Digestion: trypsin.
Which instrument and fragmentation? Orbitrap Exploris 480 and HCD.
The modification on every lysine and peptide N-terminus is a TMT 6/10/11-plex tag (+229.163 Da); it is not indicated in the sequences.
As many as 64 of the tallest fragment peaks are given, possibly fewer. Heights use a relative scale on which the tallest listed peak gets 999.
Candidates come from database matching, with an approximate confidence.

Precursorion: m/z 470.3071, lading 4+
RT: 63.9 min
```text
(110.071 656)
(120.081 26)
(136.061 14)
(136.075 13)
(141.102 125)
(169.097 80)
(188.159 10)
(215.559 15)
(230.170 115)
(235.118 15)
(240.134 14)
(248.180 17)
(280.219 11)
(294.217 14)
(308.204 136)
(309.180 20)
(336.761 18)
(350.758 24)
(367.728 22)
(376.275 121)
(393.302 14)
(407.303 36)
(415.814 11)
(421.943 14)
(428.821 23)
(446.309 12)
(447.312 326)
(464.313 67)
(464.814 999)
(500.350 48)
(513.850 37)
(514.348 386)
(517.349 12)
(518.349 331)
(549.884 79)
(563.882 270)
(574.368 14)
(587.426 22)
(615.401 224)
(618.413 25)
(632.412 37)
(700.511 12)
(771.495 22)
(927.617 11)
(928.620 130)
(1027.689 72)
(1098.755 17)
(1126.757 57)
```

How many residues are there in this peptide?
11 residues.

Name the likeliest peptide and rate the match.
{"KLLDVVHPAAK": "99%"}

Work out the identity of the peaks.
* 110.07 = imm H
* 141.10 = int. PA-CO
* 169.10 = int. PA
* 230.17 = cleaved tag
* 235.12 = int. HP
* 240.13 = int. PAA
* 294.22 = b1++
* 308.20 = y4++
* 350.76 = b2++
* 376.28 = y1
* 407.30 = b3++
* 421.94 = b7+++
* 447.31 = y2
* 464.81 = b4++
* 514.35 = b5++
* 518.35 = y3
* 563.88 = b6++
* 587.43 = b1
* 615.40 = y4
* 632.41 = b7++
* 700.51 = b2
* 928.62 = b4
* 1027.69 = b5
* 1098.76 = a6
* 1126.76 = b6